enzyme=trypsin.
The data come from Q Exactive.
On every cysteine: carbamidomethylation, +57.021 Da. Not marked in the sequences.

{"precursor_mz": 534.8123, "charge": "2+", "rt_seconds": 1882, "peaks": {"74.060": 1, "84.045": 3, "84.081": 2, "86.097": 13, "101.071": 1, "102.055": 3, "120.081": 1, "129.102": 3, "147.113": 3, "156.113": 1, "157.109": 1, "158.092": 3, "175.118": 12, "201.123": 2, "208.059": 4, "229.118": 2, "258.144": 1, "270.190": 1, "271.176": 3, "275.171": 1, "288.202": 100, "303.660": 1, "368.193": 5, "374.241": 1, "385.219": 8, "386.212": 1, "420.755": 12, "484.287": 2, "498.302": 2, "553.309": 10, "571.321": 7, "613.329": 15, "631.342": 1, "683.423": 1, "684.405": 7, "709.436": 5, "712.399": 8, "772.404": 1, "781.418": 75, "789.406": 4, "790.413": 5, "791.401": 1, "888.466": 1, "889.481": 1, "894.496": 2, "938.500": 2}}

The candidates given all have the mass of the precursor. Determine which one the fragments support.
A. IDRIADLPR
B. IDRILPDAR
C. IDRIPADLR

Answer: C, IDRIPADLR. The b and y ions that match come to 8 for A, 8 for B and 10 for C.

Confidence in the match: 0.99
Ions assigned: {"immonium L/I": 86.10, "y1-H2O": 157.11, "y1-NH3": 158.09, "y1": 175.12, "a2": 201.12, "b2": 229.12, "y2-H2O": 270.19, "y2-NH3": 271.18, "y2": 288.20, "b3-NH3": 368.19, "b3": 385.22, "y7++": 420.76, "b4": 498.30, "y5-H2O": 553.31, "y5": 571.32, "y6": 684.41, "b7": 781.42, "b8": 894.50, "y8-NH3": 938.50}
Probably mixed in: RVEVEVVGTQEVQK (3+, m/z 533.96): y1 147.11, y2 275.17, y3 374.24, b4 484.29, b5 613.33, y5 631.34, b6 712.40, y7 789.41